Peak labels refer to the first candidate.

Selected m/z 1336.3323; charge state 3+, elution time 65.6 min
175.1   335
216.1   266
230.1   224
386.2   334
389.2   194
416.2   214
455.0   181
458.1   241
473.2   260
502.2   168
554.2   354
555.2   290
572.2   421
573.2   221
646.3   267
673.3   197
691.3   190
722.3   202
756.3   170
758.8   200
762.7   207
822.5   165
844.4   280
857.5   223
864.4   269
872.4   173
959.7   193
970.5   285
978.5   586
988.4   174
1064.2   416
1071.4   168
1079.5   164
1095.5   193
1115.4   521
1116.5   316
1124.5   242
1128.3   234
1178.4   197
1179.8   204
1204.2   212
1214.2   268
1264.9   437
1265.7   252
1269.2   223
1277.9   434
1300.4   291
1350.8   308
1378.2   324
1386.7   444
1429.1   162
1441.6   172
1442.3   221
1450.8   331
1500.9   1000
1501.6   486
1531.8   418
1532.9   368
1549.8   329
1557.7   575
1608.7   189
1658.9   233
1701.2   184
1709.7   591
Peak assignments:
ion	m/z
y1 +R	175.1
y3 +LT	389.2
y4 +L	502.2
y7 +SQF	864.4
y8 +N	978.5
y9 +H	1115.4
y19 2+	1071.4
y24 2+	1300.4
y25 2+ +T	1350.8
y26 2+ +A	1386.7
y27 2+ +Q	1450.8
y28 2+ +T	1500.9
y29 2+ +I	1557.7
y30 2+ +T	1608.7
y31 2+ +T	1658.9
y32 2+ +T	1709.7
b2 +TN	216.1
b7	691.3
b5-H2O	473.2
b6-H2O	572.2
b7-H2O	673.3
b10-H2O	988.4
a11	1079.5
y36 3+ or y23 2+	1264.9
y9 isotope	1116.5
Potential peptides:
1) TNTSSVTTTITQATATANTANTEN[Deamidated]SPQALHNSQFLLTR: very low, 30%
2) TNTSSVTTTITQATATANTAN[Deamidated]TENSPQALHNSQFLLTR: very low, 20%
3) TNTSSVTTTITQATATAN[Deamidated]TANTENSPQALHNSQFLLTR: very low, 10%
4) TNTSSVTTTITQATATANTANTENSPQALHNSQFLLTR selected as M+1: very low, 10%
5) something unlisted: very low, 30%

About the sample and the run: The protease here was trypsin. Spectra were acquired by HCD fragmentation; the instrument was Orbitrap Fusion. Fragment masses are of low resolution, good to about 0.5 m/z.